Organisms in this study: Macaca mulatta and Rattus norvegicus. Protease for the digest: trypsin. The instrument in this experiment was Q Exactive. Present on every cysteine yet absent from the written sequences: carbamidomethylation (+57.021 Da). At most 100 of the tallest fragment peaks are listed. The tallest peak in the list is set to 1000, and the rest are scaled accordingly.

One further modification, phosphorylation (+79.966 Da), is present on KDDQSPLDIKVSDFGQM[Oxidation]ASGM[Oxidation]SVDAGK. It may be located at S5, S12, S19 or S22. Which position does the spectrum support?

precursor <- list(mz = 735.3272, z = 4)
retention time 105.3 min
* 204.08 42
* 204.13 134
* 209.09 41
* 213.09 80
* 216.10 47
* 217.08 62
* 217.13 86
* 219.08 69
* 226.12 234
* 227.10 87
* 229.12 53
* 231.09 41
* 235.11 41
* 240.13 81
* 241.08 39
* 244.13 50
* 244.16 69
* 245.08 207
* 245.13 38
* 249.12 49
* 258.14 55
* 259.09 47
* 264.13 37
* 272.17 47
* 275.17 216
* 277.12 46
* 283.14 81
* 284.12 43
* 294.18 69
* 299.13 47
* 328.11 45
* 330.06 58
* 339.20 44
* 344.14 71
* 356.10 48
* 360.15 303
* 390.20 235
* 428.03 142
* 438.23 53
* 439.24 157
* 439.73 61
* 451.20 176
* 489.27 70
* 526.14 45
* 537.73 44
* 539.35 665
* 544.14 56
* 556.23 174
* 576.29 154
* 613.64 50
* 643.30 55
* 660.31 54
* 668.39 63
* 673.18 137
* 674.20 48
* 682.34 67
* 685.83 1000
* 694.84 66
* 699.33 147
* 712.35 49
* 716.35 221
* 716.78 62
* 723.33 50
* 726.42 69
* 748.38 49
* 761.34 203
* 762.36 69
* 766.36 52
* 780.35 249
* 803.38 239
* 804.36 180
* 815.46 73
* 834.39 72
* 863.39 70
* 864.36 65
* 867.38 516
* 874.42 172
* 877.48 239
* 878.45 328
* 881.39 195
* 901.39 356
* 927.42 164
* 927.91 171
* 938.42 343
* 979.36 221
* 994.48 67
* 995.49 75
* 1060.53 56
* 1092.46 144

The modification resides on S5; written in full, KDDQS[Phospho]PLDIKVSDFGQM[Oxidation]ASGM[Oxidation]SVDAGK. What is seen for y22(3+) at 762.36, b8 at 979.36 and b9 at 1092.46 fits S5 and does not fit S12. S5 accounts for y9 at 867.38, y10 at 938.42 and b8 at 979.36, which S19 cannot do. Ion evidence (y8 at 780.35, y9 at 867.38 and y10 at 938.42) fits S5, not S22.

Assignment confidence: 99%
Labelled peaks: 204.13: y2, 216.10: internal-ASG, 226.12: b2-H2O, 227.10: b2-NH3, 235.11: b4-H2O(2+), 244.13: b2, 258.14: y3-NH3, 275.17: y3, 390.20: y4, 489.27: y5, 537.73: b9-H2O(2+), 556.23: b5-H3PO4, 576.29: y6, 660.31: b11(2+), 712.35: b13-H3PO4(2+), 716.35: y8-CH4SO, 723.33: y7, 761.34: b13(2+), 762.36: y22(3+), 766.36: b7-H3PO4, 780.35: y8, 803.38: y9-CH4SO, 863.39: b15(2+), 867.38: y9, 874.42: y10-CH4SO, 881.39: b8-H3PO4, 927.42: b16(2+), 938.42: y10, 979.36: b8, 994.48: b9-H3PO4, 995.49: b9-H3PO4 isotope, 1092.46: b9